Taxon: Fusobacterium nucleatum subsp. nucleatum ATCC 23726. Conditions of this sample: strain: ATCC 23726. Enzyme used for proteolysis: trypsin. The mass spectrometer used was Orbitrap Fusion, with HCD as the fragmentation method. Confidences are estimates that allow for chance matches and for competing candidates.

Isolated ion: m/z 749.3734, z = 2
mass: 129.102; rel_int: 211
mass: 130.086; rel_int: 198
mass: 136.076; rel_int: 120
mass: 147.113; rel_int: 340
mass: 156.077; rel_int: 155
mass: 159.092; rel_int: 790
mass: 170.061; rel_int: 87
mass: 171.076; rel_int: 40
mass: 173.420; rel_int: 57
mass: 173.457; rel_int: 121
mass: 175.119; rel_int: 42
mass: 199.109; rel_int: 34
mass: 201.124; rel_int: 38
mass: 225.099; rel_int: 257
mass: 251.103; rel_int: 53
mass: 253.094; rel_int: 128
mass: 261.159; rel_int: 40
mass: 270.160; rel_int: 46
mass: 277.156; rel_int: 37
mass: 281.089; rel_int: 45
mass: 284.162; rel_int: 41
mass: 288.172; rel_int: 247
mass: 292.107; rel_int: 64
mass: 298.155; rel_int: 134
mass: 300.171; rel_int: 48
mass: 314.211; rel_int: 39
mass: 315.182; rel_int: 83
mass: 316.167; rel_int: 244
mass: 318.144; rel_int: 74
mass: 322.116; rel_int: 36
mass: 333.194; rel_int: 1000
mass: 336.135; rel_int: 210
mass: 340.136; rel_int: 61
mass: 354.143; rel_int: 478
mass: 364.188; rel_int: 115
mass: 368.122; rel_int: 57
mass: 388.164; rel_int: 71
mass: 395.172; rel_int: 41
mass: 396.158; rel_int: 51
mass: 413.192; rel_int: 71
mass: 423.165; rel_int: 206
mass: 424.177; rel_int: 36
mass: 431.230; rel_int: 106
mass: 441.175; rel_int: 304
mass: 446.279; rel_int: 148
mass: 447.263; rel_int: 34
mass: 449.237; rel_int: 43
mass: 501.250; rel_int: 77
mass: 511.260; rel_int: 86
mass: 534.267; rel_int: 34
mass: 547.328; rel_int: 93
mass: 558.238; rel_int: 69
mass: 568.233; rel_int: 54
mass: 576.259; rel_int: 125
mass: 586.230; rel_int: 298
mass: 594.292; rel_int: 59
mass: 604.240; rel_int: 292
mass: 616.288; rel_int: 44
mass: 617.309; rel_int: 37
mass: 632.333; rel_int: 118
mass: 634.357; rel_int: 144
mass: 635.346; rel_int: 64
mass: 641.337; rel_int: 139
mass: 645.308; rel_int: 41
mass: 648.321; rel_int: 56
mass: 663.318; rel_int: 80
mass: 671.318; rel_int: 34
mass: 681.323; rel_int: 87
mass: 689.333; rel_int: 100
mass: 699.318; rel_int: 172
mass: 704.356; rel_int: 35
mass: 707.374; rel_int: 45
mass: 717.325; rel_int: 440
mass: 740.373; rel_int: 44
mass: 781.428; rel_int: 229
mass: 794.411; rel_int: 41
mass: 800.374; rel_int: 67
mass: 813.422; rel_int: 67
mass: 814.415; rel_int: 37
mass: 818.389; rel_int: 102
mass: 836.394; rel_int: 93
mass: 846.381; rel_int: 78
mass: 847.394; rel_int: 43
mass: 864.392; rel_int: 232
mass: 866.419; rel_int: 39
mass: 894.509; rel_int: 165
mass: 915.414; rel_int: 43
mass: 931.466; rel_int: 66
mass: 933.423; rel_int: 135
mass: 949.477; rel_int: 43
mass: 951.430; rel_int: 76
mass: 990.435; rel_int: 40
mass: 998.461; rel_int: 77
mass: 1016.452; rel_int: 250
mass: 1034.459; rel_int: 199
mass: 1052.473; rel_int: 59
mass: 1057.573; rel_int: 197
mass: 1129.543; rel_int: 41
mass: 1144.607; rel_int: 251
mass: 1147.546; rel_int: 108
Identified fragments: 147.113 y1, 333.194 y2, 446.279 y3, 547.328 y4, 634.357 y5, 781.428 y6, 894.509 y7, 1057.573 y8, 1144.607 y9, 641.337 y10++, 354.143 b3, 441.175 b4, 604.240 b5, 717.325 b6, 864.392 b7, 951.430 b8, 1052.473 b9, 129.102 y1-H2O, 130.086 y1-NH3, 315.182 y2-H2O, 316.167 y2-NH3, 632.333 y10-H2O++, 336.135 b3-H2O, 423.165 b4-H2O, 586.230 b5-H2O, 699.318 b6-H2O, 846.381 b7-H2O, 933.423 b8-H2O, 1034.459 b9-H2O, 1147.546 b10-H2O, 689.333 a6, 836.394 a7, 740.373 p-H2O++, 225.099 HS internal, 251.103 SY internal, 253.094 DH internal, 261.159 IF internal, 277.156 YI internal, 300.171 IW internal, 364.188 SYI internal, 388.164 HSY internal, 501.250 HSYI internal, 511.260 SYIF internal, 136.076 imm Y, 159.092 imm W
Rank 1: TDHSYIFSTIWK
Reliability: high
Modifications: none
Formula: C71H100N16O20
Precursor error: +1.5 ppm
Matched intensity: 71%
From protein: Metallo-beta-lactamase domain protein (fprA, D5RFV7)
Protein positions: 293-304
Species: Fusobacterium nucleatum
Measured neutral mass: 1496.732 Da
Order taken from the database: T1-D2